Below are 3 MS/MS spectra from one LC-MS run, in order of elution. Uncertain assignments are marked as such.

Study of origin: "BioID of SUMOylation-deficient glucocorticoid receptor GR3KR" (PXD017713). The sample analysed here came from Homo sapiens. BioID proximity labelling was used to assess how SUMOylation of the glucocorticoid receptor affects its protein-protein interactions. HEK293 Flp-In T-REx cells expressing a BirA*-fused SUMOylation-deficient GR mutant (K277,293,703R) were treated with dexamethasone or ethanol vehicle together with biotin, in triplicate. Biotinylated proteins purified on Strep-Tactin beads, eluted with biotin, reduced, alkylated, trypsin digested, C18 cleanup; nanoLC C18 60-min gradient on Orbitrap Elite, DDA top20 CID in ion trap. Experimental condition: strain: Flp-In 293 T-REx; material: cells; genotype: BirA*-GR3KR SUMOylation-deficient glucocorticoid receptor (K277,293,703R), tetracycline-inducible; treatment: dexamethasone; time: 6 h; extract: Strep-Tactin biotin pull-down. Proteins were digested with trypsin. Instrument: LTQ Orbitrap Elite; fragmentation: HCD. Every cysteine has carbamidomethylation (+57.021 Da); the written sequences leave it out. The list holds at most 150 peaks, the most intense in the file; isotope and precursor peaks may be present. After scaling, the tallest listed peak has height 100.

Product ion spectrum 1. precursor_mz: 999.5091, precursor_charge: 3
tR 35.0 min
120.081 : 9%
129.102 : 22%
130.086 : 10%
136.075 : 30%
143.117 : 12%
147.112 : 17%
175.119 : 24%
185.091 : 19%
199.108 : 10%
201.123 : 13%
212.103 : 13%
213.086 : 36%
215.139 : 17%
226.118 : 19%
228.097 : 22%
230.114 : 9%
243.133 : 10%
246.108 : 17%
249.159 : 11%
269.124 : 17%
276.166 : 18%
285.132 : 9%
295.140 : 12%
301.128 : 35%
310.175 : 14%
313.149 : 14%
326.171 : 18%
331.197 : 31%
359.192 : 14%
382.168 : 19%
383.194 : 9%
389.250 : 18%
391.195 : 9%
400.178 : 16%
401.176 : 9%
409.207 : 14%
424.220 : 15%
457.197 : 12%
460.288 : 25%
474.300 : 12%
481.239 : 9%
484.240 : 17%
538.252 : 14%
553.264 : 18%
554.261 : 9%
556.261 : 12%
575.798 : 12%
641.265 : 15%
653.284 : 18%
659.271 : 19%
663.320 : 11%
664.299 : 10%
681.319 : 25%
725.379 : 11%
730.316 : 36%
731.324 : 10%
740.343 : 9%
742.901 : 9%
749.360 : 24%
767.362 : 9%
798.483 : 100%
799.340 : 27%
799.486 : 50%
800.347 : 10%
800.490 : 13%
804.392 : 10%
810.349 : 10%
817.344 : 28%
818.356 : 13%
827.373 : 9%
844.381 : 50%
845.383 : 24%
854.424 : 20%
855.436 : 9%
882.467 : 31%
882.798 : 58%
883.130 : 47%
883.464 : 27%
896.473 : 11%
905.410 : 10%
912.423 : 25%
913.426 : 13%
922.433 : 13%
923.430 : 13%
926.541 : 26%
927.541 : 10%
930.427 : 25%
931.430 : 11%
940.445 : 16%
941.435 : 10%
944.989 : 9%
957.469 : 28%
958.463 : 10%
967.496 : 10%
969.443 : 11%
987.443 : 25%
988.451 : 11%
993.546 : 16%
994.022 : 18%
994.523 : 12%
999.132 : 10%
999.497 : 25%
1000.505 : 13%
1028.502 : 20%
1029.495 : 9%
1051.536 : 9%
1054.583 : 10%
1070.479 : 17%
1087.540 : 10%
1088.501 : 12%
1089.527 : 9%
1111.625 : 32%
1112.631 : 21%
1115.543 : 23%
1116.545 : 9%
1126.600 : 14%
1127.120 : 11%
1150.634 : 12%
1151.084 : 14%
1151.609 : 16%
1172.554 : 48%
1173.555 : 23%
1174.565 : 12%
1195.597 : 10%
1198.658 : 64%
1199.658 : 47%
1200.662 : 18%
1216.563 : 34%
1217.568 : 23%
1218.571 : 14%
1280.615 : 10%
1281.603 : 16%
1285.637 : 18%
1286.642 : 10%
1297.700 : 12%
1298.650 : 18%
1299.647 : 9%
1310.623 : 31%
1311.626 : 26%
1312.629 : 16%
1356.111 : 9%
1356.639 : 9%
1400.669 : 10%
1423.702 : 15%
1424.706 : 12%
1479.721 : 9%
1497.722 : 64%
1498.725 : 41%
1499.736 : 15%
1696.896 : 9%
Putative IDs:
  STGIPNGPTADSSLPTNSVSGQQPQLALTR at M+2, probability 75%
  STGIPN(deam)GPTADSSLPTNSVSGQQPQLALTR at M+1, probability 10%
  other, probability 15%
From protein: Lysine-specific demethylase 6A (KDM6A, O15550)
Peak assignments (top candidate): y1 = 175.119 | b3-H2O = 228.097 | b3 = 246.108 | PNG internal = 269.124 | y2 = 276.166 | PTN-H2O internal = 295.140 | PTN internal = 313.149 | a4 = 331.197 | b4 = 359.192 | y3 = 389.250 | SGQQ internal = 401.176 | y4 = 460.288 | b6-NH3 = 553.264 | y7 = 798.483 | y7+i = 799.486 | y7+2i = 800.490 | y8 = 926.541 | y8+i = 927.541 | y10 = 1111.625 | y10+i = 1112.631 | y11 = 1198.658 | y11+i = 1199.658 | y11+2i = 1200.662 | b14-H2O = 1280.615 | b14-NH3 = 1281.603 | y16 = 1696.896

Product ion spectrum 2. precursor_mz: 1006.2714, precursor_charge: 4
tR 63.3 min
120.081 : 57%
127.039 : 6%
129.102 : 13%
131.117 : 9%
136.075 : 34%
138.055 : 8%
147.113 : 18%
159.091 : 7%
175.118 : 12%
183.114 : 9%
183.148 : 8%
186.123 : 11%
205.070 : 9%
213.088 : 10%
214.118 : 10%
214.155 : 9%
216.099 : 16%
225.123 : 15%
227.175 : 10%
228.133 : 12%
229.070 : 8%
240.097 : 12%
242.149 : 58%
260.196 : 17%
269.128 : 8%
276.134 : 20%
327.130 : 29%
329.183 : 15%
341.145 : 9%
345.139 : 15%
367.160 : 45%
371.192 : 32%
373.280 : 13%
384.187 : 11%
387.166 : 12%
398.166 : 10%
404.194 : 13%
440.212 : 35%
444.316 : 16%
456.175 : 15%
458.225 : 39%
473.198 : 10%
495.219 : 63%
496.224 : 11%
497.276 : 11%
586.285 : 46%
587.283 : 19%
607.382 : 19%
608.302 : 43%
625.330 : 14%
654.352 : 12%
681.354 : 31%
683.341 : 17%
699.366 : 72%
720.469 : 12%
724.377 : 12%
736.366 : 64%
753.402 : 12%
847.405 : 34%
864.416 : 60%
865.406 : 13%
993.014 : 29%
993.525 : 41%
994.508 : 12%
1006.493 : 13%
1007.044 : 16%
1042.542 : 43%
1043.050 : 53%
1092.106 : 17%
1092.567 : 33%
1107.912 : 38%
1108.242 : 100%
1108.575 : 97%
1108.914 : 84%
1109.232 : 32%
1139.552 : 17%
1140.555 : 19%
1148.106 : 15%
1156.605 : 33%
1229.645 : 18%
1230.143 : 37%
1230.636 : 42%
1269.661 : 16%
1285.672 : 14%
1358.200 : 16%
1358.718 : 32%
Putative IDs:
  LQESQLPGPDQLQQFQ(deam)VVCETEEDKFLLLYALLK at M+1, probability 65%
  LQESQLPGPDQLQQFQVVCETEEDKFLLLYALLK at M+2, probability 15%
  other, probability 20%
Peak assignments (top candidate): imm(F) = 120.081 | y1-H2O = 129.102 | imm(Y) = 136.075 | y1 = 147.113 | PD internal = 213.088 | a2 = 214.155 | SQ internal = 216.099 | b2-NH3 = 225.123 | LL internal = 227.175 | b2 = 242.149 | y2 = 260.196 | QF internal = 276.134 | QES-H2O internal = 327.130 | SQL internal = 329.183 | PDQ internal = 341.145 | QES internal = 345.139 | PGPD internal = 367.160 | b3 = 371.192 | y3 = 373.280 | GPDQ internal = 398.166 | QQF internal = 404.194 | b4-H2O = 440.212 | y4 = 444.316 | b4 = 458.225 | QESQ internal = 473.198 | PGPDQ internal = 495.219 | PGPDQ internal+i = 496.224 | b5 = 586.285 | b5+i = 587.283 | y5 = 607.382 | PGPDQL internal = 608.302 | b6-H2O = 681.354 | b6 = 699.366 | y6 = 720.469 | y16(2+) = 993.014 | y17(2+) = 1042.542 | y17(2+)+i = 1043.050 | y28(3+) = 1108.242 | y28(3+)+i = 1108.575 | y28(3+)+2i = 1108.914 | y19-NH3(2+) = 1148.106 | y19(2+) = 1156.605 | y20(2+) = 1230.143 | y20(2+)+i = 1230.636 | y22(2+) = 1358.200

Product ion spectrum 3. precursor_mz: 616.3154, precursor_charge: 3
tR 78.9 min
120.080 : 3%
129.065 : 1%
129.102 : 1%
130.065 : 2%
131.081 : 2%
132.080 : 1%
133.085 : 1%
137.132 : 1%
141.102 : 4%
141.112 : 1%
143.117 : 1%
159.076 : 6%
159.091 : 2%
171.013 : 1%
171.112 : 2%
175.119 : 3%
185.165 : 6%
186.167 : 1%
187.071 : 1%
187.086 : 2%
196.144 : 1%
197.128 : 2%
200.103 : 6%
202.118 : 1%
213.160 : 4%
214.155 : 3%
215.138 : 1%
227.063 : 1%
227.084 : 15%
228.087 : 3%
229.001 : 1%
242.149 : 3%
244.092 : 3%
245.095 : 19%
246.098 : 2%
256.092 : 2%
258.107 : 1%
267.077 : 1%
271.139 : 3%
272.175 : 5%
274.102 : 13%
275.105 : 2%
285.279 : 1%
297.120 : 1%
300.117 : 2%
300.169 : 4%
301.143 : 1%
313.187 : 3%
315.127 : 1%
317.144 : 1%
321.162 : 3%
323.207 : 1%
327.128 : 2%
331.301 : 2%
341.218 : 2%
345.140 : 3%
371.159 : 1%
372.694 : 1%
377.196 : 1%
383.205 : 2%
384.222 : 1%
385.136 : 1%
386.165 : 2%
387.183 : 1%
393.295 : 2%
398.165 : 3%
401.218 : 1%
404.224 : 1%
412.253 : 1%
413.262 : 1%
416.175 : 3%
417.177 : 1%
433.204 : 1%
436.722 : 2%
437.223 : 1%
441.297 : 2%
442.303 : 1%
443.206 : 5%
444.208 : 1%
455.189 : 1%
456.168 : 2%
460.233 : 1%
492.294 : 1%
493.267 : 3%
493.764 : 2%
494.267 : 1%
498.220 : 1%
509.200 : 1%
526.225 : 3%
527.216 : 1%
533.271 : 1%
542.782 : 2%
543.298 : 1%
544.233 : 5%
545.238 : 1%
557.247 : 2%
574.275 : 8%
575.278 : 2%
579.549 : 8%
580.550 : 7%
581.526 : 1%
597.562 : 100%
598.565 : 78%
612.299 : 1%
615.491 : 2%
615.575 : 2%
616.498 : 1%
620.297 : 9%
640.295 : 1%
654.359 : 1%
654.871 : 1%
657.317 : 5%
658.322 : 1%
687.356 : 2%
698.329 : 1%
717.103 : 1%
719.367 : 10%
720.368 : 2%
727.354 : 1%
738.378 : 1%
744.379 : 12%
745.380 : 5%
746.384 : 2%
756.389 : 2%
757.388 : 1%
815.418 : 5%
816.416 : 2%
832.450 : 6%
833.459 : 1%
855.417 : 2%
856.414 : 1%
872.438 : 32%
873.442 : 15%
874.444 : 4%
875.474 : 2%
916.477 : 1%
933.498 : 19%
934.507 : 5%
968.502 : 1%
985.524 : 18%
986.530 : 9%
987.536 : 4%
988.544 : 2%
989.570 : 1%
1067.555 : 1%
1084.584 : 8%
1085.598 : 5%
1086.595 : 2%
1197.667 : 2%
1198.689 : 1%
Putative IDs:
  DQAIATREELHAQHAR at M+1, probability 40%
  QLVCNVTLGGENRETR at M+1, probability 20%
  other, probability 40%
Peak assignments (top candidate): y1 = 175.119 | b2-NH3 = 227.063 | b2 = 244.092 | b3-H2O = 297.120 | b3 = 315.127 | y6 = 719.367 | y6+i = 720.368 | y7-NH3 = 815.418 | y7-NH3+i = 816.416 | y7 = 832.450 | y7+i = 833.459